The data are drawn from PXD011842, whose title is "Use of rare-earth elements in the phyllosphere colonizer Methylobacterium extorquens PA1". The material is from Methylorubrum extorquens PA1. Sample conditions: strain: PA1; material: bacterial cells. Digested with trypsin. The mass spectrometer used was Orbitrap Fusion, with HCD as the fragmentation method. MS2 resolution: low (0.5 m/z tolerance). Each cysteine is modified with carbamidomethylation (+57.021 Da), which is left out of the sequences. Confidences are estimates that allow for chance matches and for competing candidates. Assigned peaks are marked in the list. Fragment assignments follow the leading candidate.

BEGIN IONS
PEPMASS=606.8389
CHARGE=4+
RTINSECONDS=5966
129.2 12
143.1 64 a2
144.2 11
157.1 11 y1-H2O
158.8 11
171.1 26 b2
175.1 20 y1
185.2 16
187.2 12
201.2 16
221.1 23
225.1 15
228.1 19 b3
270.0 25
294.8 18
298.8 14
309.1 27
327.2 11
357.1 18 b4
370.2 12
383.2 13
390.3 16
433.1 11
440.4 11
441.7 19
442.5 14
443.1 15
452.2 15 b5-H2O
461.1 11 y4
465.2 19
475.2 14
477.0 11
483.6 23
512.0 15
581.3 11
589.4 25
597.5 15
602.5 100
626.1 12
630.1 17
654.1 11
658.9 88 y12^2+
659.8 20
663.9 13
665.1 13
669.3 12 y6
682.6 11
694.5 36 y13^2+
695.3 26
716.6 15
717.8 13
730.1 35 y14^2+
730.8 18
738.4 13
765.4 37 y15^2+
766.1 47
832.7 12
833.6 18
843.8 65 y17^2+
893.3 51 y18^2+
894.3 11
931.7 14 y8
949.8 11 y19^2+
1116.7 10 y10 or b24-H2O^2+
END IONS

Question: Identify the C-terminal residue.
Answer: Arginine, i.e. R.

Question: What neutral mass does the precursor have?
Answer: It is 2423.326 Da, since (m/z − 1.00728) × 4 gives that value.

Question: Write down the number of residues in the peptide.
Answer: Peptide length = 25 residues.

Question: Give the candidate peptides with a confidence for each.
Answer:
1. GLGEIGIVGVAAAISNAVYHATGKR (prob. 99%)

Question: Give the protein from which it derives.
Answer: Xanthine dehydrogenase family protein molybdopterin-binding subunit (KEC54_04175, A0AAX3WJ25), residues 714 to 738; the same sequence is also encoded elsewhere (other genes: 1).